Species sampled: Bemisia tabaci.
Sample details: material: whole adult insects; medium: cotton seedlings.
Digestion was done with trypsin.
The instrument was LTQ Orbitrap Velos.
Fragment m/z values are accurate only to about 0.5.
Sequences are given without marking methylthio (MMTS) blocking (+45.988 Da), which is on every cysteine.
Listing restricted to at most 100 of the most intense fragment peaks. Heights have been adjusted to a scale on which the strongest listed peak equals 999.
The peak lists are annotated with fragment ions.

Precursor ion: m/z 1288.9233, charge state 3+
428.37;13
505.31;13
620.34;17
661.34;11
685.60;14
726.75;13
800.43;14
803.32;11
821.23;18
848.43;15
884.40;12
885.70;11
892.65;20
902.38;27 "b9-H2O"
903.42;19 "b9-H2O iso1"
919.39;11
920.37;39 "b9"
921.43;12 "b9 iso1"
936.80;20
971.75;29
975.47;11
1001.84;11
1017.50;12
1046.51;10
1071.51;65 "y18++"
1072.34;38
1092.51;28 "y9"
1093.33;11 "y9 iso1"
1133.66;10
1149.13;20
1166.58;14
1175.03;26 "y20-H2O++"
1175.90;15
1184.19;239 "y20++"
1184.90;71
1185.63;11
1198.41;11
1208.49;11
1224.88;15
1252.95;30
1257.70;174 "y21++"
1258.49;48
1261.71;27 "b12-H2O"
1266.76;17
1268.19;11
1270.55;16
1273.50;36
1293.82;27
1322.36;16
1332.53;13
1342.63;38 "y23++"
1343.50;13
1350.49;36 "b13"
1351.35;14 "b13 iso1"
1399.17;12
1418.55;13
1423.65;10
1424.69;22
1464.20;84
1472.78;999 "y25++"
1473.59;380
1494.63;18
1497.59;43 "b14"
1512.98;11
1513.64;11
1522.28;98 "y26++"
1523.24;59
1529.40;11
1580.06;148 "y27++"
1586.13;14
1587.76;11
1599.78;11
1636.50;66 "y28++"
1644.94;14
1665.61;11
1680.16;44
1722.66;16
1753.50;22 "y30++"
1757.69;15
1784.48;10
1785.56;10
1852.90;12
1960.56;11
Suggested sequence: AGDDFSIDVPYVAFPQPTASWFMNDMILDDSDKR with an M+1 precursor (90%)
Molecular formula: C173H251N41O56S2; Matched intensity: 58%; Bond coverage: 10 of 33; Protein: non-specific serine/threonine protein kinase (BEMITA_LOCUS13833, A0A9P0AP93); Position in protein: 6277-6310; Precursor neutral mass: 3863.748 Da (M+1 peak)